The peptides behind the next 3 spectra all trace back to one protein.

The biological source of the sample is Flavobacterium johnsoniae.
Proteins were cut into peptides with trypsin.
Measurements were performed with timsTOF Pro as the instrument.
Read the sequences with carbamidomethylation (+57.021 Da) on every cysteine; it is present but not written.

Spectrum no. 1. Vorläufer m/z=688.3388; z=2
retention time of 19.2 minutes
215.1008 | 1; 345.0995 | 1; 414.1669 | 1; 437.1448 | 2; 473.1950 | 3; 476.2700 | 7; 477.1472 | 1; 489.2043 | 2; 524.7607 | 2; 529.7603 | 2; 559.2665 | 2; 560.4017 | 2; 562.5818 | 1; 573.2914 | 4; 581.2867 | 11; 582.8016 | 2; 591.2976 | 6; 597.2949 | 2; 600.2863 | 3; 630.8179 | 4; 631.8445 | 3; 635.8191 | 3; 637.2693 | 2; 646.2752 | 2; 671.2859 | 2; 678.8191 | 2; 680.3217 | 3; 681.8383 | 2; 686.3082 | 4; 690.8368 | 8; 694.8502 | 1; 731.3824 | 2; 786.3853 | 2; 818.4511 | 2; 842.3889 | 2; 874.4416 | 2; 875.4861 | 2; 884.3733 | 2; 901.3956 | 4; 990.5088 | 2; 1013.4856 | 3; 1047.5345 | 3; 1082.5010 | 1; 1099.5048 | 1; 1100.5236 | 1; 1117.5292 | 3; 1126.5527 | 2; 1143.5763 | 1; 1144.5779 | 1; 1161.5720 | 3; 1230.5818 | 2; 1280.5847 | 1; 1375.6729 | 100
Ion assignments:
215.1008  b2+
476.2700  y4+
573.2914  y5-H2O+
581.2867  y11++
591.2976  y5+
630.8179  y12++
686.3082  b7+
818.4511  y7+
875.4861  y8+
990.5088  y9+
1013.4856  b10+
1047.5345  y10+
1143.5763  y11-H2O+
1144.5779  y11-H2O+ M+1
1161.5720  y11+
1375.6729  parent+
Ranking:
1. DVNGDGKVDLTDK	0.99

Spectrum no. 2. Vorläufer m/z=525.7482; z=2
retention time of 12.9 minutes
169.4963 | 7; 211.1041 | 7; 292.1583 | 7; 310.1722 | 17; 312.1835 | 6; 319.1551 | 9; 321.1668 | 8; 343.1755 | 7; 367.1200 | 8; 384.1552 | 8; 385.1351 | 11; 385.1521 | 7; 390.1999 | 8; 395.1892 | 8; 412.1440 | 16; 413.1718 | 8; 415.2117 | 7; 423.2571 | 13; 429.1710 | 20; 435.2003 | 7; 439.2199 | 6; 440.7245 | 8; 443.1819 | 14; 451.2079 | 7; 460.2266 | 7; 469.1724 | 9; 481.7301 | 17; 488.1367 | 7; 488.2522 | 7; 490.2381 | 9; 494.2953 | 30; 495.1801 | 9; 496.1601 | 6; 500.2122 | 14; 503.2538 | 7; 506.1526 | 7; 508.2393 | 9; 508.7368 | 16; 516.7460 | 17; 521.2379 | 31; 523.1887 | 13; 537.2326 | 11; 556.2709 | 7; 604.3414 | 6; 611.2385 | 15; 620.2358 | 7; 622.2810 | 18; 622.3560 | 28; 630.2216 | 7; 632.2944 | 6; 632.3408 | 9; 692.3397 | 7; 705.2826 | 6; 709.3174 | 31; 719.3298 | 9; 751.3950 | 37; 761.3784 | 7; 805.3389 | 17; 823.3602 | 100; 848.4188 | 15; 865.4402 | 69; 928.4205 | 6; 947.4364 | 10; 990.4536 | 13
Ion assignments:
211.1041  b2-NH3+
319.1551  y3+
390.1999  y4+
516.7460  parent-H2O++
521.2379  y5+
622.2810  y6+
709.3174  y7+
805.3389  y8-H2O+
823.3602  y8+
Ranking:
1. NLNSTMADGK	0.99
Probable co-eluting peptide: ANNEQALYK (2+, m/z 525.76): y3+ 423.2571, b4+ 429.1710, y4+ 494.2953, y5+ 622.3560, y6+ 751.3950, y7+ 865.4402

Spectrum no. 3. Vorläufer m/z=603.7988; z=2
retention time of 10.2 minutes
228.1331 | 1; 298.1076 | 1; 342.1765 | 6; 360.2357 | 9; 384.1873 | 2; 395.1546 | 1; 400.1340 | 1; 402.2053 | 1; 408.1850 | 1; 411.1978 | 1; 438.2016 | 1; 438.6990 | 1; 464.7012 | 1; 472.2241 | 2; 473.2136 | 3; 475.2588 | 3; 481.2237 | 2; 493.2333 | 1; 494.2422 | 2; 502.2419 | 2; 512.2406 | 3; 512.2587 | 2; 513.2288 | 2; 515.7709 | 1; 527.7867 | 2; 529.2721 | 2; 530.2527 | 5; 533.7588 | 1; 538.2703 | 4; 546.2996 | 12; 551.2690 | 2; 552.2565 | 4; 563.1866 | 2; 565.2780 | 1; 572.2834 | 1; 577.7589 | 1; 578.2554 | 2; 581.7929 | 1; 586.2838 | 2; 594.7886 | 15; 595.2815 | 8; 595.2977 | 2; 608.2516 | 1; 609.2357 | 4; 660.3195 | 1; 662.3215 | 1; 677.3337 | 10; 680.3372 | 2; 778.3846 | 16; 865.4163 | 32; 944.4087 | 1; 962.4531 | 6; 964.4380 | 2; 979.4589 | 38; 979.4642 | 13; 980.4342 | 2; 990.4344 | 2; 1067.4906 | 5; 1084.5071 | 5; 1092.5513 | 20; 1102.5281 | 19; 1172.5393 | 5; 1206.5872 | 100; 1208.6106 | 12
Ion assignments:
228.1331  b2+
342.1765  b3+
360.2357  y3+
411.1978  b4-H2O+
475.2588  y4+
481.2237  y9-H2O++
512.2406  b5-H2O+
513.2288  b5-NH3+
529.2721  y5-NH3+
530.2527  b5+
538.2703  y10-NH3++
546.2996  y5+
594.7886  parent-H2O++
595.2815  parent-NH3++
660.3195  y6-NH3+
677.3337  y6+
778.3846  y7+
865.4163  y8+
962.4531  y9-NH3+
979.4642  y9+
1092.5513  y10+
1206.5872  parent+
Ranking:
1. NLNSTMADGKR	0.99

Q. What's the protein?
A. TonB-linked outer membrane protein, SusC/RagA family (SAMN05444388_103166, A0A1M5KPX7).

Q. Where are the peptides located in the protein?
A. DVNGDGKVDLTDK (877-889), NLNSTMADGK (945-954), NLNSTMADGKR (945-955).

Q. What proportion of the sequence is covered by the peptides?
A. Sequence coverage: 24/1080 residues, 2%.